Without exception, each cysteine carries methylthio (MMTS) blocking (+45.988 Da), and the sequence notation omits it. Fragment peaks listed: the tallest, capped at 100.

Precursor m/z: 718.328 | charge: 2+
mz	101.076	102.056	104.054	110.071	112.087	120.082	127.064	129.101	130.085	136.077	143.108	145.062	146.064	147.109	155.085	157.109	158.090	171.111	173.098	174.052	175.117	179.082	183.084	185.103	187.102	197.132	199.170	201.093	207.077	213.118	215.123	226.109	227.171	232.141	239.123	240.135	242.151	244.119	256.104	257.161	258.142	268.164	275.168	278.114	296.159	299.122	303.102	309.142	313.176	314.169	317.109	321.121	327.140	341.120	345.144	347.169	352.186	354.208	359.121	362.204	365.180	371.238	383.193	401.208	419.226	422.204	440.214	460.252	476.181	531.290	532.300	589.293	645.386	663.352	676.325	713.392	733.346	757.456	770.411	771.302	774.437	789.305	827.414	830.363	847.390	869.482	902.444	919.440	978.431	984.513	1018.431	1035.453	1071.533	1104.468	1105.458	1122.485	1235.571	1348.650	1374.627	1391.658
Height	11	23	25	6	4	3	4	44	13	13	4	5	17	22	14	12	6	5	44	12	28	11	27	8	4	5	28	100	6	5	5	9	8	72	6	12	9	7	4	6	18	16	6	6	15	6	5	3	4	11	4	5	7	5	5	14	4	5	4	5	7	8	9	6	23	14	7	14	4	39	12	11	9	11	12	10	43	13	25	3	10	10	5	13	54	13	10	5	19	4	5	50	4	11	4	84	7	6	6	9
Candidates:
  EAISGMNGSELDGR (almost certain)
Modifications: none | Formula: C56H94N18O24S | Intensity explained: 42% | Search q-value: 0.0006
Explained peaks:
y11 1122.485
y2 232.141
y8 847.390
y10 1035.453
y7 733.346
y1 175.117
imm. M 104.054
a1 102.056
y9 978.431
int ISG 258.142
b3-H2O 296.159
y3 347.169
y4 460.252
y8-NH3 830.363
int ISG-H2O 240.135
y1-H2O 157.109
y6 676.325
b3 314.169
y11-H2O 1104.468
y5 589.293
b4-H2O 383.193
b5-H2O 440.214
y12 1235.571
b4 401.208
y1-NH3 158.090
y10-NH3 1018.431
imm. R-NH3 112.087
y11-NH3 1105.458

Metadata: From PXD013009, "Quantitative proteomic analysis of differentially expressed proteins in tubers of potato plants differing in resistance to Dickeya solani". The sample comes from Solanum tuberosum. Recorded for this sample: material: tuber tissue. The protease here was trypsin. What were the spectra measured on? Q Exactive.